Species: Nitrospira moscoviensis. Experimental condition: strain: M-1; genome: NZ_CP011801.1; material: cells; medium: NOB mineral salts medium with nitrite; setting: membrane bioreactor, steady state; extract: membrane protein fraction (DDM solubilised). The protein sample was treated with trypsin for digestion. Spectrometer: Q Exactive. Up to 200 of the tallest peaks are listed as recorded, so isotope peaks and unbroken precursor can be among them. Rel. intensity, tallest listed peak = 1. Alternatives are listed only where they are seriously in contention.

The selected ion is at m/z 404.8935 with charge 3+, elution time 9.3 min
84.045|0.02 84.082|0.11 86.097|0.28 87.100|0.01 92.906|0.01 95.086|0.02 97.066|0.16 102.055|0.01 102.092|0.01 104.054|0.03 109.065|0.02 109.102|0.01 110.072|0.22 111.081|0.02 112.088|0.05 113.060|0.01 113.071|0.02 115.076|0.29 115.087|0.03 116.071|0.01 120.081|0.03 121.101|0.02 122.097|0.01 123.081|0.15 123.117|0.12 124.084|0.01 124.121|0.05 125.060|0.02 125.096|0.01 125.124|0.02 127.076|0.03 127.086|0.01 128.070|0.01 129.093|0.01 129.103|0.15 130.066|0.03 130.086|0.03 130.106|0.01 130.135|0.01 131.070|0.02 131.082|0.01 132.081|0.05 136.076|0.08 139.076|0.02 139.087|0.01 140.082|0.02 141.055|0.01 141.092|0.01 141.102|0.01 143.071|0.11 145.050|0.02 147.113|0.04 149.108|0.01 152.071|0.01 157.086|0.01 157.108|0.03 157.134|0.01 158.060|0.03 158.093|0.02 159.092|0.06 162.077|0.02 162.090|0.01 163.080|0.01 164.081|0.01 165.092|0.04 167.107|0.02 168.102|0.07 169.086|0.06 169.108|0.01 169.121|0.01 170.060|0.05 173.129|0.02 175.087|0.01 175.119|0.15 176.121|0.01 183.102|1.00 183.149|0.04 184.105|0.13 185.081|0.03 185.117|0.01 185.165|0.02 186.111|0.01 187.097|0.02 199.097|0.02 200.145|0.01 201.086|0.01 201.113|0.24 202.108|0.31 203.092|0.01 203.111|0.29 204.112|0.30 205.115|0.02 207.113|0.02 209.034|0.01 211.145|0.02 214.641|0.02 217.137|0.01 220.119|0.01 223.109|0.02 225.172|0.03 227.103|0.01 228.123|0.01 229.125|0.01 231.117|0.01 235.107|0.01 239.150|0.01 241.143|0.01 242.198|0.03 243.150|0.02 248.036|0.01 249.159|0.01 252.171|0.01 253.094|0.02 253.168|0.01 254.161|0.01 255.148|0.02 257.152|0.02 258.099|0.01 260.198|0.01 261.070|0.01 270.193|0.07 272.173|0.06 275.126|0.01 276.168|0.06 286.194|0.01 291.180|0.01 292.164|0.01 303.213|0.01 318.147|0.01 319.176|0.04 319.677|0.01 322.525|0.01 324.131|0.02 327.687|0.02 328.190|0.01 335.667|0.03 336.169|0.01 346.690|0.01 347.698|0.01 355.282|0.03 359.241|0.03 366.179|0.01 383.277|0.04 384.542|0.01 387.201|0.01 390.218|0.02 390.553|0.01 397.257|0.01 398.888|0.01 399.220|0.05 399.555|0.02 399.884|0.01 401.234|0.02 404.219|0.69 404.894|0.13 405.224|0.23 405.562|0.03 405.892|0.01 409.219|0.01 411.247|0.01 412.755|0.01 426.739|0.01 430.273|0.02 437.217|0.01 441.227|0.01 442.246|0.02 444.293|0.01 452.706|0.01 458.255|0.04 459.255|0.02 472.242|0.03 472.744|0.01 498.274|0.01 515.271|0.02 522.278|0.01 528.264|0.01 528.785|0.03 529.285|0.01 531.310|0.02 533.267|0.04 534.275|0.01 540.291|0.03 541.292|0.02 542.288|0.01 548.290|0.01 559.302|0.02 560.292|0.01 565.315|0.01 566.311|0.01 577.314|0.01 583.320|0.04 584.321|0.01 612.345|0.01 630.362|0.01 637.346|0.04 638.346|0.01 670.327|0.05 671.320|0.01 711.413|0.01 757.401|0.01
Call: RIMGTPERPR
Probability correct: 95%
Molecular formula: C50H89N19O14S
Error: +2.4 ppm
Share of listed intensity explained: 17%
Protein: Large ribosomal subunit protein uL18 (rplR, A0A0K2G9N2)
Precursor neutral mass: 1211.659 Da
Cleavage: one end was not made by the enzyme
Residues the ladder does not order: P6-E7
Ion assignments: [(84.045, "immonium E-H2O"), (86.097, "immonium L/I"), (87.100, "immonium L/I isotope"), (102.055, "immonium E"), (104.054, "immonium M"), (112.088, "immonium R-NH3"), (127.086, "b2-NH3++"), (157.108, "y1-H2O"), (158.093, "y1-NH3"), (175.119, "y1"), (176.121, "y1 isotope"), (214.641, "y3++"), (242.198, "a2"), (253.168, "b2-NH3"), (254.161, "y2-H2O"), (255.148, "y2-NH3"), (270.193, "b2"), (272.173, "y2"), (319.176, "y5-NH3++"), (319.677, "y5-NH3++ isotope"), (327.687, "y5++"), (328.190, "y5++ isotope"), (398.888, "precursor-H2O+++"), (399.220, "precursor-NH3+++"), (399.555, "precursor-NH3+++ isotope"), (401.234, "b3"), (404.894, "precursor+++"), (411.247, "y3-NH3"), (441.227, "b4-NH3"), (458.255, "b4"), (459.255, "b4 isotope"), (472.242, "y8++"), (472.744, "y8++ isotope"), (528.785, "y9++"), (529.285, "y9++ isotope"), (531.310, "a5"), (540.291, "y4-NH3"), (541.292, "y4-NH3 isotope"), (559.302, "b5"), (637.346, "y5-NH3"), (638.346, "y5-NH3 isotope")]